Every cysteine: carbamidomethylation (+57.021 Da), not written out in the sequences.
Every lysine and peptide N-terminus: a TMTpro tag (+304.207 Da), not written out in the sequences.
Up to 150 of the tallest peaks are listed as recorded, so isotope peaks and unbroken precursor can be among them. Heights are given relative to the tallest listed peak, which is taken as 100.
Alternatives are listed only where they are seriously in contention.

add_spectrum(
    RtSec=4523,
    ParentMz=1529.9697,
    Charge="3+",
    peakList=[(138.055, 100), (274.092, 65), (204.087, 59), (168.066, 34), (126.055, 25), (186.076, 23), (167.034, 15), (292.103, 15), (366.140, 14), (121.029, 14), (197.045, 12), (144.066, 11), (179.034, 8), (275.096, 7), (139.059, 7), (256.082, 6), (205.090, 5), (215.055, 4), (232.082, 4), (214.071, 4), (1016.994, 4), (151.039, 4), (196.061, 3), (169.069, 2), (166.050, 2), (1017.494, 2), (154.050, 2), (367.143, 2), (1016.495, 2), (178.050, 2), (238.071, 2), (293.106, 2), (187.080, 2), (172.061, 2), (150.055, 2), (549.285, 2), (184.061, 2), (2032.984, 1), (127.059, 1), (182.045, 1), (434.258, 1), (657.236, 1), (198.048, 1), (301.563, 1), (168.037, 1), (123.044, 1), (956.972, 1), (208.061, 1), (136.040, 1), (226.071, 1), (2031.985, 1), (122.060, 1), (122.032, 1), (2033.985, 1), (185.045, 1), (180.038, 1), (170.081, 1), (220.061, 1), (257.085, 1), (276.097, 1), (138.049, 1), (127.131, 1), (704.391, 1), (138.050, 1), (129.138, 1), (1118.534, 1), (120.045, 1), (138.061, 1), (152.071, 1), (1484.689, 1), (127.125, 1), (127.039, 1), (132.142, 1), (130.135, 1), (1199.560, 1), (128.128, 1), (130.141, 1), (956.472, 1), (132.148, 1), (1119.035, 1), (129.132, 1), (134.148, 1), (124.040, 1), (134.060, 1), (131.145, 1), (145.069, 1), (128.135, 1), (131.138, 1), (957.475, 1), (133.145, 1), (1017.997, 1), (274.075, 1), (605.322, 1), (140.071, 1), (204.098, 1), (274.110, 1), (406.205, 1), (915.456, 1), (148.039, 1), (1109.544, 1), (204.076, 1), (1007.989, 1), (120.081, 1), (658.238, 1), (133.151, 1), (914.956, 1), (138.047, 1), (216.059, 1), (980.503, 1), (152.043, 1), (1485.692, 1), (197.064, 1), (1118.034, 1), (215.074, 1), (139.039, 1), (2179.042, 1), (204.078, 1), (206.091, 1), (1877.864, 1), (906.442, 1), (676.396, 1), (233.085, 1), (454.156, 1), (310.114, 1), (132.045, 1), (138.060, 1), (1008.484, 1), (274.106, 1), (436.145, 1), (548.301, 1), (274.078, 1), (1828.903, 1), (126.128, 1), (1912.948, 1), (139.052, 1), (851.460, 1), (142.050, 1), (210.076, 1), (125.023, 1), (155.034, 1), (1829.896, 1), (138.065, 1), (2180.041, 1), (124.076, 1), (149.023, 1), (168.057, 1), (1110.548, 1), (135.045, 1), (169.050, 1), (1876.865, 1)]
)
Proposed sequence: unidentified

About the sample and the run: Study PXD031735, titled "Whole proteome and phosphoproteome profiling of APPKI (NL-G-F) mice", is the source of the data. Sample source (organism): Mus musculus. Sample details: material: brain. Proteolysis was carried out with trypsin. The spectra come from Q Exactive HF, and fragmentation was by HCD.